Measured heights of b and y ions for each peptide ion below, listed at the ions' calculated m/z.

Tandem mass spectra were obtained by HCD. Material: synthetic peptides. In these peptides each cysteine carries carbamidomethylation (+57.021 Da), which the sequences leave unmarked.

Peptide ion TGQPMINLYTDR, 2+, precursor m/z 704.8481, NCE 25
159.076	9	b2
175.119	2	y1
287.135	24	b3
290.146	1	y2
384.188	1	b4
391.194	4	y3
391.196	4	y6++
447.738	1	y7++
513.258	1	y8++
515.228	3	b5
554.257	8	y4
561.784	69	y9++
625.814	4	y10++
628.312	4	b6
654.324	1	y11++
667.341	4	y5
742.355	1	b7
781.384	18	y6
855.439	1	b8
894.468	10	y7
1018.503	1	b9
1025.508	5	y8
1122.561	100	y9
1234.577	1	b11
1250.620	1	y10
1307.641	1	y11

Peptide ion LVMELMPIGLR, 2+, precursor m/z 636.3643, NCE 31
175.119	8	y1
213.160	44	b2
278.184	5	y5++
288.203	17	y2
344.200	7	b3
345.224	5	y3
458.309	2	y4
473.243	12	b4
530.288	1	y9++
555.361	92	y5
586.327	4	b5
686.402	60	y6
799.486	62	y7
928.528	49	y8
1059.569	100	y9
1158.637	6	y10

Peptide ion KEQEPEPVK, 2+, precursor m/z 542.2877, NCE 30
147.113	100	y1
343.234	70	y3
515.246	37	b4
569.329	69	y5
741.341	63	b6
826.430	41	y7
937.463	58	b8
955.473	81	y8

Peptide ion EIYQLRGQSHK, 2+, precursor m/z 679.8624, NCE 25
147.113	36	y1
243.134	10	b2
284.172	36	y2
371.204	15	y3
477.267	13	y8++
556.284	14	y5
558.799	85	y9++
606.810	100	b10++
615.341	32	y10++
712.385	13	y6
803.441	14	b6
825.469	12	y7
953.528	12	y8
988.521	36	b8
1075.553	59	b9
1116.591	23	y9
1212.612	44	b10

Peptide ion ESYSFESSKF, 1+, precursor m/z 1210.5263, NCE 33
217.082	20	b2
294.181	67	y2
381.213	36	y3
467.177	47	b4
468.245	100	y4
597.288	50	y5
614.246	26	b5
744.356	39	y6
831.388	51	y7